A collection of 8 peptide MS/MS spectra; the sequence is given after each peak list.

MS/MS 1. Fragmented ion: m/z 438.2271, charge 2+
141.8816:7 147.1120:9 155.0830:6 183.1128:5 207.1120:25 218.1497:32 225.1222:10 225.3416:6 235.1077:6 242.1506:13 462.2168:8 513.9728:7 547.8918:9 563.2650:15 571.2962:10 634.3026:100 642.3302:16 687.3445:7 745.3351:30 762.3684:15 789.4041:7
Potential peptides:
* LQATEDAK | very high
Modifications: none; Share of listed intensity explained: 68%; Measured neutral mass: 874.440 Da
Identified fragments:
147.1120 y(1)
218.1497 y(2)
225.1222 b(2)-NH3
242.1506 b(2)
462.2168 y(4)
563.2650 y(5)
634.3026 y(6)
745.3351 y(7)-NH3
762.3684 y(7)

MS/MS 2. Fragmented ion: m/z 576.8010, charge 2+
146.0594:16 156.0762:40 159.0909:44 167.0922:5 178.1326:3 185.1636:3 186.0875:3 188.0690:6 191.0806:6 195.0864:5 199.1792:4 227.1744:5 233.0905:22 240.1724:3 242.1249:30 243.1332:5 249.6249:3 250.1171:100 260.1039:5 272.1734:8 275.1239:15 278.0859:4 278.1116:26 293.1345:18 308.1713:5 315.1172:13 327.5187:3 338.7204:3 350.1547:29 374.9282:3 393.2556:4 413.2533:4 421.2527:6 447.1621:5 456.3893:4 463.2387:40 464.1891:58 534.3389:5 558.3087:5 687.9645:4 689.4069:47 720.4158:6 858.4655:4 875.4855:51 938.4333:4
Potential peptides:
* NYWLLIGHH | very high
Modifications: none; Share of listed intensity explained: 75%; Measured neutral mass: 1151.587 Da
Identified fragments:
156.0762 y(1)
159.0909 imm. W
167.0922 internal-GH-CO
195.0864 internal-GH
199.1792 internal-LL-CO
227.1744 internal-LL
250.1171 a(2)
260.1039 b(2)-H2O
275.1239 y(2)-H2O
278.1116 b(2)
293.1345 y(2)
308.1713 internal-IGH
350.1547 y(3)
413.2533 internal-WLL
421.2527 internal-LIGH
447.1621 b(3)-NH3
463.2387 y(4)
464.1891 b(3)
689.4069 y(6)
875.4855 y(7)

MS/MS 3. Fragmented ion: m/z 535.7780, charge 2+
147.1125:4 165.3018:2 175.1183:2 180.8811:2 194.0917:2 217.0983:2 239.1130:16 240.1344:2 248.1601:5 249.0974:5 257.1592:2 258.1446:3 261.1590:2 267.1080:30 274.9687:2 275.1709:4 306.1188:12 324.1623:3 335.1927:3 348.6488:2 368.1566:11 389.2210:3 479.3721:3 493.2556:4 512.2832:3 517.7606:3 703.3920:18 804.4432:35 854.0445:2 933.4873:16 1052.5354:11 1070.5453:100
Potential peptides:
* HETPLSASTK | very high
Modifications: none; Share of listed intensity explained: 80%; Measured neutral mass: 1069.541 Da
Identified fragments:
147.1125 y(1)
239.1130 a(2)
248.1601 y(2)
249.0974 b(2)-H2O
267.1080 b(2)
324.1623 b(6)-H2O(2+)
335.1927 y(3)
368.1566 b(3)
493.2556 y(5)
703.3920 y(7)
804.4432 y(8)
933.4873 y(9)
1070.5453 p

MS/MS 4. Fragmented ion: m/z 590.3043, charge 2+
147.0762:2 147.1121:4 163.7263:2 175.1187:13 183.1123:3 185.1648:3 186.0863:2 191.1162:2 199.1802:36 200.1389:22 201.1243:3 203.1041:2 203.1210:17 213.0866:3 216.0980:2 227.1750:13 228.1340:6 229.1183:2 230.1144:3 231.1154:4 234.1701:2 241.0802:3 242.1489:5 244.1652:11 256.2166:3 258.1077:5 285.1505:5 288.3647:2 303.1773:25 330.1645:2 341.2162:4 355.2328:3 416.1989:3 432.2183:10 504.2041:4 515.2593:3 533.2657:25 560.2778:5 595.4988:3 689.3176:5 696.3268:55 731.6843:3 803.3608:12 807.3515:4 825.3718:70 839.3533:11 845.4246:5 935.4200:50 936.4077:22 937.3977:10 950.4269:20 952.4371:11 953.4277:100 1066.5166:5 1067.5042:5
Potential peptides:
* LLQEYTEQR | very high
Modifications: none; Share of listed intensity explained: 68%; Measured neutral mass: 1178.594 Da
Identified fragments:
175.1187 y(1)
199.1802 a(2)
227.1750 b(2)
230.1144 internal-QE-CO
242.1489 internal-LQ
258.1077 internal-QE
303.1773 y(2)
355.2328 b(3)
432.2183 y(3)
515.2593 y(4)-H2O
533.2657 y(4)
696.3268 y(5)
825.3718 y(6)
935.4200 y(7)-H2O
936.4077 y(7)-NH3
953.4277 y(7)
1066.5166 y(8)

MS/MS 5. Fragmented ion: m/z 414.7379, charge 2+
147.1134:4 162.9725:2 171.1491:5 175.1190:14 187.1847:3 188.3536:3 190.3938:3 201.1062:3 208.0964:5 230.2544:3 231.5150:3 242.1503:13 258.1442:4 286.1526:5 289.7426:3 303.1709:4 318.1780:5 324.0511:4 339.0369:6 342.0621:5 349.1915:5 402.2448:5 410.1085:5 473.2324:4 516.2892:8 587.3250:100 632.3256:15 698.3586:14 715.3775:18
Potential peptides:
* LQANVQR | very high
Modifications: none; Share of listed intensity explained: 65%; Measured neutral mass: 827.461 Da
Identified fragments:
175.1190 y(1)
242.1503 b(2)
286.1526 y(2)-NH3
402.2448 y(3)
516.2892 y(4)
587.3250 y(5)
698.3586 y(6)-NH3
715.3775 y(6)

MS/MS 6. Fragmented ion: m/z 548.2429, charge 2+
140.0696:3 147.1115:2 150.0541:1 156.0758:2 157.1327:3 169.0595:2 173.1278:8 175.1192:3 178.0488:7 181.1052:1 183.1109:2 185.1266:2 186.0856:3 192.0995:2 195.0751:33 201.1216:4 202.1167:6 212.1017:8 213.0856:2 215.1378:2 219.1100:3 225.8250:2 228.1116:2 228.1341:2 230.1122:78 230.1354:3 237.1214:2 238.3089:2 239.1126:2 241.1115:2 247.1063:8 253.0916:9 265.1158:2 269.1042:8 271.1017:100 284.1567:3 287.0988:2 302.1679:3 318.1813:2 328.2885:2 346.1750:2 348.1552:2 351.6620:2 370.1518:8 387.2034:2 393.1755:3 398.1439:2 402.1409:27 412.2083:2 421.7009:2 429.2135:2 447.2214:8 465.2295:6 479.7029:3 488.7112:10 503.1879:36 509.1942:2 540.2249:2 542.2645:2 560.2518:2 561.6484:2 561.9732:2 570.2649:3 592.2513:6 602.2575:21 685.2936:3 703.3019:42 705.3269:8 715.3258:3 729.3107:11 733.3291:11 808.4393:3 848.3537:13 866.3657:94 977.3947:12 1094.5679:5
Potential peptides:
* TQYTVTMHD | very high
Modifications: none; Share of listed intensity explained: 75%; Measured neutral mass: 1094.471 Da
Identified fragments:
173.1278 internal-TV-CO
183.1109 internal-TV-H2O
201.1216 internal-TV
202.1167 a(2)
212.1017 b(2)-H2O
213.0856 b(2)-NH3
230.1122 b(2)
237.1214 internal-YT-CO
241.1115 internal-MH-CO
247.1063 internal-YT-H2O
253.0916 y(2)-H2O
265.1158 internal-YT
269.1042 internal-MH
271.1017 y(2)
284.1567 internal-TVT-H2O
302.1679 internal-TVT
370.1518 internal-TMH
393.1755 b(3)
402.1409 y(3)
465.2295 internal-YTVT
488.7112 y(8)-H2O(2+)
503.1879 y(4)
602.2575 y(5)
685.2936 y(6)-H2O
703.3019 y(6)
848.3537 y(7)-H2O
866.3657 y(7)
977.3947 y(8)-NH3

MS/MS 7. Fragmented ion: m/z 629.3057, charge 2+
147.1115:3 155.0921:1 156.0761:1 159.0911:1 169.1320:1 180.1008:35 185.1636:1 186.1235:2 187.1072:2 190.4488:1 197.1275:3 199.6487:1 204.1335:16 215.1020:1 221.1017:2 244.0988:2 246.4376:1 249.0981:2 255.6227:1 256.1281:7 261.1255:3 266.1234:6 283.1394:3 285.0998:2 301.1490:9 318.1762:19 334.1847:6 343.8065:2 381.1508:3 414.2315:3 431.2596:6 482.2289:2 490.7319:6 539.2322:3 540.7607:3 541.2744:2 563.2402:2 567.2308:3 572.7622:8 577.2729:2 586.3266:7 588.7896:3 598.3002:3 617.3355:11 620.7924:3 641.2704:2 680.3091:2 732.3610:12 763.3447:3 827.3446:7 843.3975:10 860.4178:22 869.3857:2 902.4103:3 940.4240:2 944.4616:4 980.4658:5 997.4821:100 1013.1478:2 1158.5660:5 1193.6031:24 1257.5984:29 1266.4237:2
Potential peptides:
* IM(+15.99)HQDWLNGK | very high
Modifications: oxidation on M2; Share of listed intensity explained: 71%; Measured neutral mass: 1256.597 Da
Identified fragments:
147.1115 y(1)
159.0911 imm. W
186.1235 y(2)-H2O
187.1072 y(2)-NH3
197.1275 b(2)-CH4SO
204.1335 y(2)
261.1255 b(2)
266.1234 internal-HQ
285.0998 internal-M(+15.99)H
301.1490 y(3)-NH3
318.1762 y(3)
334.1847 b(3)-CH4SO
381.1508 internal-HQD
414.2315 y(4)-NH3
431.2596 y(4)
490.7319 y(8)-NH3(2+)
540.7607 y(9)-CH4SO(2+)
567.2308 internal-HQDW
572.7622 y(9)(2+)
577.2729 b(5)-CH4SO
617.3355 y(5)
620.7924 p-NH3(2+)
641.2704 b(5)
732.3610 y(6)
763.3447 b(6)-CH4SO
827.3446 b(6)
843.3975 y(7)-NH3
860.4178 y(7)
940.4240 b(7)
980.4658 y(8)-NH3
997.4821 y(8)
1257.5984 p

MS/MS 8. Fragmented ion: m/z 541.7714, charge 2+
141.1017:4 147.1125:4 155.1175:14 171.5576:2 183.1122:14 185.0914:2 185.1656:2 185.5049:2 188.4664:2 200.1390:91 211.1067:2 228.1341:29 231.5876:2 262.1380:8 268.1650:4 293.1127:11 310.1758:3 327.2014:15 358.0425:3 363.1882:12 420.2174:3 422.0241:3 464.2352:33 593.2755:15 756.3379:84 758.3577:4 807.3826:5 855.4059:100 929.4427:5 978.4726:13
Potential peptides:
* NLVYETTDK | very high
Modifications: none; Share of listed intensity explained: 83%; Measured neutral mass: 1081.528 Da
Identified fragments:
147.1125 y(1)
200.1390 a(2)
211.1067 b(2)-NH3
228.1341 b(2)
262.1380 y(2)
293.1127 internal-YE
310.1758 b(3)-NH3
327.2014 b(3)
363.1882 y(3)
464.2352 y(4)
593.2755 y(5)
756.3379 y(6)
855.4059 y(7)

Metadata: Sample: Homo sapiens. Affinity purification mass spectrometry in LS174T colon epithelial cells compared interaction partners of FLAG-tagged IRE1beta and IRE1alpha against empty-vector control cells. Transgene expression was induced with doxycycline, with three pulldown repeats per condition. Digestion was done with trypsin. Acquisition was done on Q Exactive. The peak lists were processed by MaxQuant, which moves fragments of known charge to their 1+ m/z.